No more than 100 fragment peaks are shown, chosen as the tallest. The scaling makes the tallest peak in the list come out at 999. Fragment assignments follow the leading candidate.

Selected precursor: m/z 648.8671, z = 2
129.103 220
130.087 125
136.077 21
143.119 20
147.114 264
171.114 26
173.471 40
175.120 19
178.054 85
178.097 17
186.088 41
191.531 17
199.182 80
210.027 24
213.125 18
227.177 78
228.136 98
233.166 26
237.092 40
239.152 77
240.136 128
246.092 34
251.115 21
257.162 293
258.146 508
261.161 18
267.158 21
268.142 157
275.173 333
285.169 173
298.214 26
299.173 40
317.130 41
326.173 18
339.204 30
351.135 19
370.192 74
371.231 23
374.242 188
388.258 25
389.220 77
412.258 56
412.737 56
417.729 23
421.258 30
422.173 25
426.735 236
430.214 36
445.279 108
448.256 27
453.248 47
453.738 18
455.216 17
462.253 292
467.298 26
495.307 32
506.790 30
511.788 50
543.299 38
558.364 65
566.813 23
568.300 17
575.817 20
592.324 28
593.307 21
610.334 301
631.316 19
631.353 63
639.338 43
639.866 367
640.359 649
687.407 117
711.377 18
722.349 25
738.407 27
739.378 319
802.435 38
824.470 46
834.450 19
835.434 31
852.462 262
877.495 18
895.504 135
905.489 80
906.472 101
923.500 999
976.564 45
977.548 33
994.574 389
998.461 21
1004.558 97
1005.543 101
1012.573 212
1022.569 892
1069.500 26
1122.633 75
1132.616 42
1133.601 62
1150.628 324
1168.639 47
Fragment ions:
147.114	y1
275.173	y2
374.242	y3
445.279	y4
558.364	y5
687.407	y6
802.435	y7
1012.573	y9
506.790	y9^2+
285.169	b2
495.307	b4
610.334	b5
739.378	b6
370.192	b6^2+
852.462	b7
426.735	b7^2+
923.500	b8
462.253	b8^2+
1022.569	b9
511.788	b9^2+
1150.628	b10
575.817	b10^2+
129.103	y1-H2O
130.087	y1-NH3
257.162	y2-H2O
258.146	y2-NH3
267.158	b2-H2O
268.142	b2-NH3
592.324	b5-H2O
593.307	b5-NH3
722.349	b6-NH3
834.450	b7-H2O
835.434	b7-NH3
417.729	b7-H2O^2+
905.489	b8-H2O
906.472	b8-NH3
453.248	b8-H2O^2+
453.738	b8-NH3^2+
1004.558	b9-H2O
1005.543	b9-NH3
1132.616	b10-H2O
1133.601	b10-NH3
566.813	b10-H2O^2+
711.377	a6
824.470	a7
895.504	a8
994.574	a9
1122.633	a10
639.866	precursor-H2O^2+
640.359	precursor-NH3^2+
143.119	int AV-CO
171.114	int AV
228.136	int VQ
299.173	int AVQ
326.173	int PID
412.258	int LAVQ
455.216	int PIDE
568.300	int PIDEL
639.338	int PIDELA
Candidate sequences:
* QRPIDELAVQK, probability 0.99
Modifications: none | Precursor error: -0.1 ppm | Bonds covered: 8 of 10 | Neutral mass: 1295.720 Da | Cleavage: one end was not made by the enzyme

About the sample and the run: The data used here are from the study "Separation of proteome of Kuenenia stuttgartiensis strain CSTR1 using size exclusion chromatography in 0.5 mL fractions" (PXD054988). Species: Candidatus Kuenenia stuttgartensis. Enzyme: trypsin. Data were collected with HCD fragmentation on Orbitrap Fusion.